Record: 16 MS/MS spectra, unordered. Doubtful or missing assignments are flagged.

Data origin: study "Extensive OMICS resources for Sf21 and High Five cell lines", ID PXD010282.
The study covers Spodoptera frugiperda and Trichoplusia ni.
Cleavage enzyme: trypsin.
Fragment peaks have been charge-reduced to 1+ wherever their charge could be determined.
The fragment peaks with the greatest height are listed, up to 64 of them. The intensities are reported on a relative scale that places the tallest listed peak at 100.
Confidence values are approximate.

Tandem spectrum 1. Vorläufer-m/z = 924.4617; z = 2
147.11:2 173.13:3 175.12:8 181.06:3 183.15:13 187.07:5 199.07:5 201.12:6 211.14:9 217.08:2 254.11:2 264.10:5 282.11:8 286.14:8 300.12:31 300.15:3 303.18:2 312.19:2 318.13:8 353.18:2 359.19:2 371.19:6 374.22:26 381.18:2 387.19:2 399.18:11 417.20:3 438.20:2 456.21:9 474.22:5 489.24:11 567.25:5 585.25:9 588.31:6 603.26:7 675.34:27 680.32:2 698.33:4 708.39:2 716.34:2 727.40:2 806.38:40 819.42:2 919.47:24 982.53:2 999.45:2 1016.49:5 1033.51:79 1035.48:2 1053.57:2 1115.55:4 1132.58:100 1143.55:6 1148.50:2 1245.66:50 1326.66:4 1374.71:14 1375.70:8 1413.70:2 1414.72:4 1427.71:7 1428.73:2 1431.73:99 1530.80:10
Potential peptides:
1. ESTVGEIVNLMSVDAQR | 99%
Chemical formula: C76H130N22O29S
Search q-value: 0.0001
Ions assigned: 173.13 internal TV-CO; 175.12 y1; 187.07 internal GE; 199.07 b2-H2O; 201.12 internal TV; 217.08 b2; 286.14 internal VGE; 300.12 b3-H2O; 300.15 internal GEI; 303.18 y2; 318.13 b3; 374.22 y3; 387.19 internal TVGE; 417.20 b4; 456.21 b5-H2O; 474.22 b5; 489.24 y4; 585.25 b6-H2O; 588.31 y5; 603.26 b6; 675.34 y6; 698.33 b7-H2O; 716.34 b7; 806.38 y7; 919.47 y8; 1016.49 y9-NH3; 1033.51 y9; 1115.55 y10-NH3; 1132.58 y10; 1245.66 y11; 1374.71 y12; 1431.73 y13; 1530.80 y14

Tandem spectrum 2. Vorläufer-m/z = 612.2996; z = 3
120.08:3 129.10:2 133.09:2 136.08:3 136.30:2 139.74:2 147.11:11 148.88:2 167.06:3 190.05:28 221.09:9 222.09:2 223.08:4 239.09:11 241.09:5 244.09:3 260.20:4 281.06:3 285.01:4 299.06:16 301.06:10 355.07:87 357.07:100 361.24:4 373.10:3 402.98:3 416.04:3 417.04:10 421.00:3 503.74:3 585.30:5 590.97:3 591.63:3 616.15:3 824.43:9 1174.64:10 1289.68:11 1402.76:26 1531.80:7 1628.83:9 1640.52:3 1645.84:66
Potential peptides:
1. (ac)-M(ox)NELDSLRQEAETLK | 99%
Chemical formula: C75H127N21O30S
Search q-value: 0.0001
Source protein: Guanine nucleotide-binding protein G(I)/G(S)/G(T) subunit beta-1 (LOC113496053, A0A7E5VRL3)
Species: Trichoplusia ni
Ions assigned: 129.10 y1-H2O; 147.11 y1; 190.05 b1; 260.20 y2; 361.24 y3; 590.97 p-CH4SO^3; 1174.64 y10; 1402.76 y12; 1531.80 y13; 1628.83 y14-NH3; 1645.84 y14

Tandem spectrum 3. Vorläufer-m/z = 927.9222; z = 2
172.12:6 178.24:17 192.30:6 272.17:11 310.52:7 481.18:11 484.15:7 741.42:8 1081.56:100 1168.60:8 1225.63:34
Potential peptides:
1. SYTM(ox)MGSPGADEGGIIPR | 65%
2. SYTMM(ox)GSPGADEGGIIPR | 25%
Ions assigned for the first candidate: 272.17 y2; 481.18 b4-H2O; 741.42 y7; 1081.56 y11; 1168.60 y12; 1225.63 y13

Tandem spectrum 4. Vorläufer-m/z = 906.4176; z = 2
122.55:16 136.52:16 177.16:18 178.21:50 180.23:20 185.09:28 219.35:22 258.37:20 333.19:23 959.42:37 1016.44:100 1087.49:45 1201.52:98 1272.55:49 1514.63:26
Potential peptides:
1. SPINQANAGPSNENQDR | 90%
Chemical formula: C71H114N26O30
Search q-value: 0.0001
Source protein: Uncharacterized protein DDB_G0284459-like isoform X1 (LOC113502792, A0A7E5WHX9)
Species: Trichoplusia ni
Ions assigned: 185.09 b2; 959.42 y8; 1016.44 y9; 1087.49 y10; 1201.52 y11; 1272.55 y12; 1514.63 y14

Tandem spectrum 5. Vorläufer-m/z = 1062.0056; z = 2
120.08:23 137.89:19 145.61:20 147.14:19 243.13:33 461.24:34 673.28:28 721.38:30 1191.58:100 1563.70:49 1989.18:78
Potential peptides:
1. AFIEVNEEGAEAAAATAMATR | 60%
Ions assigned: 120.08 imm F; 243.13 internal IE; 461.24 b4; 721.38 y7; 1191.58 y13; 1563.70 y16

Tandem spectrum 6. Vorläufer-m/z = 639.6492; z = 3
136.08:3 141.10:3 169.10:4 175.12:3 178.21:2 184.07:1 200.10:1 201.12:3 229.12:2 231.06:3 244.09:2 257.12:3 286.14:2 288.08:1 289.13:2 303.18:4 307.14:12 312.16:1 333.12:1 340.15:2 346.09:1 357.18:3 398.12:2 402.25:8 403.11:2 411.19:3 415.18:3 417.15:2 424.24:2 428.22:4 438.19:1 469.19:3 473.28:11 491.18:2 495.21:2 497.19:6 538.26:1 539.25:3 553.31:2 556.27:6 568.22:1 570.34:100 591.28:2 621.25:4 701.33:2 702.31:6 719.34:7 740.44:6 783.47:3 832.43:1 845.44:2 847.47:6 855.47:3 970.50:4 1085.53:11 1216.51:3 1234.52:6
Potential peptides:
1. QDLAQYIDDDGLPAVGAR | 99%
Chemical formula: C82H129N23O30
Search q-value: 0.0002
Ions assigned: 136.08 imm Y; 141.10 internal PA-CO; 169.10 internal PA; 175.12 y1; 200.10 internal AQ; 201.12 internal DL-CO; 229.12 internal DL; 231.06 internal DD; 244.09 b2; 286.14 internal DGL; 288.08 internal DDG; 303.18 y3; 340.15 b3-NH3; 346.09 internal DDD; 357.18 b3; 402.25 y4; 403.11 internal DDDG; 411.19 b4-NH3; 428.22 b4; 473.28 y5; 538.26 b5-H2O; 539.25 b5-NH3; 553.31 y6-NH3; 556.27 b5; 570.34 y6; 701.33 b6-H2O; 702.31 b6-NH3; 719.34 b6; 740.44 y8; 832.43 b7; 855.47 y9; 970.50 y10; 1085.53 y11; 1216.51 b11-H2O; 1234.52 b11

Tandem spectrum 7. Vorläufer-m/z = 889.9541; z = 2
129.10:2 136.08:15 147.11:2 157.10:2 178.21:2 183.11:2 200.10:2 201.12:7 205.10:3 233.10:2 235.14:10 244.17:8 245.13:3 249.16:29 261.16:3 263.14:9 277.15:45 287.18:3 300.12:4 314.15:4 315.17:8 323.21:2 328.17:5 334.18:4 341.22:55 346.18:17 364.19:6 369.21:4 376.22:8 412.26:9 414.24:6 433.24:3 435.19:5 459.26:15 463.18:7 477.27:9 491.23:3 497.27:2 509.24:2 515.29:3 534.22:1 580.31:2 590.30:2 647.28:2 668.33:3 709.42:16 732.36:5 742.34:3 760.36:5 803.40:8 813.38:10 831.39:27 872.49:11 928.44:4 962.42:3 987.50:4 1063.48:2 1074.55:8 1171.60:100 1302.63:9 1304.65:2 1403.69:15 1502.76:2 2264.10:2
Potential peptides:
1. LYVTMPSDYPSLAPPK | 99%
Chemical formula: C83H127N17O24S
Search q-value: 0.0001
Source protein: Protein IMPACT-like (LOC113499157, A0A7E5W4Y7)
Species: Trichoplusia ni
Ions assigned: 129.10 y1-H2O; 136.08 imm Y; 147.11 y1; 183.11 internal VT-H2O; 201.12 internal VT; 205.10 internal TM-CO; 233.10 internal TM; 235.14 internal YV-CO; 244.17 y2; 249.16 a2; 263.14 internal YV; 277.15 b2; 300.12 internal PSD; 323.21 y3-H2O; 341.22 y3; 346.18 internal YVT-H2O; 364.19 internal YVT; 369.21 internal PSLA; 376.22 b3; 412.26 y4; 459.26 b4-H2O; 463.18 internal PSDY; 477.27 b4; 590.30 b5-H2O; 709.42 y7; 872.49 y8; 1074.55 y10; 1171.60 y11; 1302.63 y12; 1403.69 y13; 1502.76 y14

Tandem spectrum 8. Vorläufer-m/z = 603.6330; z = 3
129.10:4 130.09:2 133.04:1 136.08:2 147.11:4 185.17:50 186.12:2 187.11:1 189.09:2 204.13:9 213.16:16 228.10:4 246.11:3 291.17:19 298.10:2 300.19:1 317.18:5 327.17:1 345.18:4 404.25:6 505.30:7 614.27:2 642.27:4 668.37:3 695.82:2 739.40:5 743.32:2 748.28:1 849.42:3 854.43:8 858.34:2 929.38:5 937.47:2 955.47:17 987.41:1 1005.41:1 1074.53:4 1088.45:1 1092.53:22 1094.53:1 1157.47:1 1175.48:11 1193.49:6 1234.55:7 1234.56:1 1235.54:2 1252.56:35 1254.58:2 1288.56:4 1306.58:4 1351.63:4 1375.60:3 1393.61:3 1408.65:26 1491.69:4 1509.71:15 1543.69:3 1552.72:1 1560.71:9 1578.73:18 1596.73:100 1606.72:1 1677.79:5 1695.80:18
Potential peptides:
1. IVSTGVC(cam)HTDAYTLSGK | 99%
Chemical formula: C77H125N21O27S
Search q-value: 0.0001
Source protein: S-(hydroxymethyl)glutathione dehydrogenase (LOC113497863, A0A7E5VYK9)
Species: Trichoplusia ni
Ions assigned: 129.10 y1-H2O; 130.09 y1-NH3; 133.04 imm C(cam); 136.08 imm Y; 147.11 y1; 185.17 a2; 186.12 y2-H2O; 187.11 y2-NH3; 189.09 internal ST; 204.13 y2; 213.16 b2; 228.10 internal STG-H2O; 246.11 internal STG; 291.17 y3; 298.10 internal C(cam)H; 300.19 b3; 345.18 internal VSTG; 404.25 y4; 505.30 y5; 668.37 y6; 695.82 y13-H2O^2; 739.40 y7; 854.43 b8; 955.47 b9; 1074.53 y10-H2O; 1092.53 y10; 1234.55 y11-H2O; 1235.54 y11-NH3; 1252.56 y11; 1351.63 y12; 1408.65 y13; 1491.69 y14-H2O; 1509.71 y14; 1578.73 y15-H2O; 1596.73 y15; 1677.79 y16-H2O; 1695.80 y16

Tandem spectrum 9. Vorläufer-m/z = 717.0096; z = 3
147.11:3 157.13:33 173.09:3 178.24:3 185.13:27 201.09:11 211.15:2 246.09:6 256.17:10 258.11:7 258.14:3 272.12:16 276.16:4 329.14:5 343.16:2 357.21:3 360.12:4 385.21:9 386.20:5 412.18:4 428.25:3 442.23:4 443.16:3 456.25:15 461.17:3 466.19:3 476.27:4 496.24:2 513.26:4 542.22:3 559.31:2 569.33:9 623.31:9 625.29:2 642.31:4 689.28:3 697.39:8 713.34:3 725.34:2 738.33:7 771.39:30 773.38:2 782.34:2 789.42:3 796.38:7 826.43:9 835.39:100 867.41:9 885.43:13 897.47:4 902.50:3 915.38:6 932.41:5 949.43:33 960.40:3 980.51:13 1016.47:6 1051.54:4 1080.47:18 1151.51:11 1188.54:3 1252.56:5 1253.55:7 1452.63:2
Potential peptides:
1. ALAEAIQEATAMNPDM(ox)TVEK | 99%
Chemical formula: C89H149N23O34S2
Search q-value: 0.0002
Ions assigned: 147.11 y1; 157.13 a2; 173.09 internal AT; 185.13 b2; 201.09 internal AE; 246.09 internal MN; 256.17 b3; 258.11 internal QE; 258.14 y2-H2O; 272.12 internal AEA; 276.16 y2; 329.14 internal QEA; 357.21 y3-H2O; 360.12 internal PDM(ox); 385.21 b4; 428.25 a5; 442.23 internal EAIQ; 456.25 b5; 461.17 internal PDM(ox)T; 476.27 y4; 559.31 y5-CH4SO; 569.33 b6; 623.31 y5; 689.28 internal PDM(ox)TVE; 697.39 b7; 738.33 y6; 771.39 y7-CH4SO; 782.34 y14-NH3^2; 826.43 b8; 835.39 y7; 885.43 y8-CH4SO; 897.47 b9; 932.41 y8-NH3; 949.43 y8; 980.51 b10-H2O; 1016.47 y9-CH4SO; 1051.54 b11-H2O; 1080.47 y9; 1151.51 y10; 1252.56 y11; 1452.63 y13

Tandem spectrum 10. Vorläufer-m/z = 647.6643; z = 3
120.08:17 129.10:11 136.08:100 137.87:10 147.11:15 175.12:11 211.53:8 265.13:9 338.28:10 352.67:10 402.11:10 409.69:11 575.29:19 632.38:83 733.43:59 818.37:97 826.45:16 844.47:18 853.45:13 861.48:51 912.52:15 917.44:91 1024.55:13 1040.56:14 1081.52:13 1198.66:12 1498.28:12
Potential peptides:
1. KGEM(ox)IENVYQTPFGALK | 99%
Chemical formula: C87H137N21O27S
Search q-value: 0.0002
Source protein: tRNA (adenine(58)-N(1))-methyltransferase catalytic subunit TRMT61A (LOC113499542, A0A7E5W5U5)
Species: Trichoplusia ni
Ions assigned: 120.08 imm F; 129.10 y1-H2O; 136.08 imm Y; 147.11 y1; 352.67 b6^2; 409.69 b7^2; 575.29 b5; 632.38 y6; 733.43 y7; 818.37 b7; 861.48 y8; 917.44 b8; 1024.55 y9

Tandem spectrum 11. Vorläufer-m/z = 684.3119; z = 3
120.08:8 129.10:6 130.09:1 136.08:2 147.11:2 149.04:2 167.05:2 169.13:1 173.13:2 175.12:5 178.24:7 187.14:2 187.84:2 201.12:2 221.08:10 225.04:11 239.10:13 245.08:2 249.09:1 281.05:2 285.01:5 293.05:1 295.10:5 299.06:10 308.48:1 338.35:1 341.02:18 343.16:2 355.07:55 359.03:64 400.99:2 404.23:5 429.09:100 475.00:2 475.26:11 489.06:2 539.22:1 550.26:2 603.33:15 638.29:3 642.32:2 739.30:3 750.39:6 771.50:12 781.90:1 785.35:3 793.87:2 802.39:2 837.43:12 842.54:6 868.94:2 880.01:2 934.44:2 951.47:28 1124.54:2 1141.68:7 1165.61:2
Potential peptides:
1. LSDEYMM(ox)TLNSFQATQR | 90%
2. LSDEYM(ox)MTLNSFQATQR | 10%
Chemical formula: C86H135N23O31S2
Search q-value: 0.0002
Source protein: Syntaxin-7 (LOC113505867, A0A7E5WVJ2)
Species: Trichoplusia ni
Ions assigned for the first candidate: 120.08 imm F; 136.08 imm Y; 173.13 a2; 175.12 y1; 201.12 b2; 404.23 y3; 475.26 y4; 603.33 y5; 739.30 b6; 750.39 y6; 837.43 y7; 934.44 y8-NH3; 951.47 y8; 1165.61 y10

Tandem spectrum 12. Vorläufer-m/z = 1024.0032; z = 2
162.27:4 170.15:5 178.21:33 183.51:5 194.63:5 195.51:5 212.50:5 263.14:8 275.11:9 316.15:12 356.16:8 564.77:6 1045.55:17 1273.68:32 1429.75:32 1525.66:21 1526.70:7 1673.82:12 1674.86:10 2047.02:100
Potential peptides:
1. (ac)-MTVDEGVDITEAGDRGVLK | 90%
Chemical formula: C85H143N23O33S
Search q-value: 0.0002
Source protein: peptidylprolyl isomerase (LOC113493388, A0A7E5VFS7)
Species: Trichoplusia ni
Ions assigned: 275.11 b2; 356.16 b3-H2O; 1045.55 y10; 1273.68 y12; 1429.75 y14; 1673.82 y16

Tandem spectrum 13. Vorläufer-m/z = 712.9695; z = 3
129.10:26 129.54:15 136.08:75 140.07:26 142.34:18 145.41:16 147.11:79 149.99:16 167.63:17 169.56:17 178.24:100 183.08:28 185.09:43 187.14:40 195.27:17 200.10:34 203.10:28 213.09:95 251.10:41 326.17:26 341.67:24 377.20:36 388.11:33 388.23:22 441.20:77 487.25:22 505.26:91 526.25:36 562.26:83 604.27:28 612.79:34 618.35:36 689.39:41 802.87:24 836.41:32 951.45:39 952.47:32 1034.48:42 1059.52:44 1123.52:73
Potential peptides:
1. ETLDYSDNTM(ox)DM(ox)AIQTEK | 90%
Chemical formula: C86H137N21O38S2
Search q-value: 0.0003
Source protein: Cysteine--tRNA ligase, cytoplasmic (LOC113508287, A0A7E5X3M7)
Species: Trichoplusia ni
Ions assigned: 129.10 y1-H2O; 136.08 imm Y; 147.11 y1; 203.10 a2; 213.09 b2-H2O; 251.10 internal YS; 326.17 b3-H2O; 377.20 y3; 441.20 b4-H2O; 487.25 y4-H2O; 505.26 y4; 604.27 b5-H2O; 618.35 y5; 689.39 y6; 836.41 y7; 951.45 y8; 1034.48 y9-CH4SO

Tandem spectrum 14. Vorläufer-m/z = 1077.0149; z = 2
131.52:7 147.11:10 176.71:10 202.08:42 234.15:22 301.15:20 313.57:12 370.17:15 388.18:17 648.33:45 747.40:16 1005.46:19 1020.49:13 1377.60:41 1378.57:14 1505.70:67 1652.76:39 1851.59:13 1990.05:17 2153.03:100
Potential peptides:
1. SNVSIFKEDQEEVALDDSK | 99%
Chemical formula: C91H145N23O37
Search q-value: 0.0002
Source protein: Nucleolar protein dao-5-like (LOC113504951, A0A7E5WR87)
Species: Trichoplusia ni
Ions assigned: 147.11 y1; 202.08 b2; 234.15 y2; 301.15 b3; 370.17 b4-H2O; 388.18 b4; 648.33 b6; 747.40 y7; 1005.46 y9; 1020.49 b9; 1377.60 y12; 1505.70 b13; 1652.76 y14; 2153.03 p

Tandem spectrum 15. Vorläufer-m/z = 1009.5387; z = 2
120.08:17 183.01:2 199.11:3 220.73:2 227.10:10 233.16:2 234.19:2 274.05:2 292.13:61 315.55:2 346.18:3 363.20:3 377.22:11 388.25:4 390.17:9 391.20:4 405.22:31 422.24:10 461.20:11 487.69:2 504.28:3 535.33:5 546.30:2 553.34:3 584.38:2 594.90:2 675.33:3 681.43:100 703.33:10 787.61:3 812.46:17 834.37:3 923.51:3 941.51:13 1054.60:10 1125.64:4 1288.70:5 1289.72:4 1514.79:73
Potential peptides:
1. SGFIVPEYAIEMPPVQIK | 99%
Chemical formula: C95H148N20O26S
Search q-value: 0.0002
Source protein: Large ribosomal subunit protein bL9m (LOC113504868, A0A7E5WQY6)
Species: Trichoplusia ni
Ions assigned: 120.08 imm F; 199.11 internal PE-CO; 227.10 internal PE; 292.13 b3; 377.22 a4; 388.25 y3; 390.17 internal PEY; 405.22 b4; 422.24 internal PPVQ; 461.20 internal PEYA; 504.28 b5; 535.33 internal PPVQI; 584.38 y5; 681.43 y6; 703.33 internal PEYAIE; 812.46 y7; 923.51 y8-H2O; 941.51 y8; 1054.60 y9; 1125.64 y10; 1288.70 y11; 1514.79 y13

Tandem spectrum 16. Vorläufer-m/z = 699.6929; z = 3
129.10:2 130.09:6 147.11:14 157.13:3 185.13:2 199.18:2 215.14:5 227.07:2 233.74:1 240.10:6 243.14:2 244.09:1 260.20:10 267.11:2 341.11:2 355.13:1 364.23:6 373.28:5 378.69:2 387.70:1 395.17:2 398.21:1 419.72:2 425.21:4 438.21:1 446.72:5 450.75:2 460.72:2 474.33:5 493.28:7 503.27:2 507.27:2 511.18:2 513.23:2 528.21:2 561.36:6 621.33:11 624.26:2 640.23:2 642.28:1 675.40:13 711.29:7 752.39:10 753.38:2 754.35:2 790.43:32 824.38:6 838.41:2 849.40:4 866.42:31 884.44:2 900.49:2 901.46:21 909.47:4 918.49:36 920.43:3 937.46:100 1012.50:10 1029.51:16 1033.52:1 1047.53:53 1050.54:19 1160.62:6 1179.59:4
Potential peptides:
1. LLHEQMNALEQDNSTLIK | 99%
Chemical formula: C89H149N25O31S
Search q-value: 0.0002
Source protein: Centromere-associated protein E-like isoform X1 (LOC113505257, A0A7E5WSC0)
Species: Trichoplusia ni
Ions assigned: 129.10 y1-H2O; 130.09 y1-NH3; 147.11 y1; 157.13 internal AL-CO; 185.13 internal AL; 199.18 a2; 215.14 internal TL; 243.14 internal LE; 244.09 internal QD; 260.20 y2; 267.11 internal HE; 364.23 b3; 373.28 y3; 395.17 internal HEQ; 450.75 y8-H2O^2; 460.72 b8-NH3^2; 474.33 y4; 493.28 b4; 561.36 y5; 621.33 b5; 675.40 y6; 752.39 b6; 790.43 y7; 849.40 b7-NH3; 866.42 b7; 901.46 y8-NH3; 909.47 a8; 918.49 y8; 920.43 b8-NH3; 937.46 b8; 1033.52 b9-NH3; 1047.53 y9; 1050.54 b9; 1160.62 y10; 1179.59 b10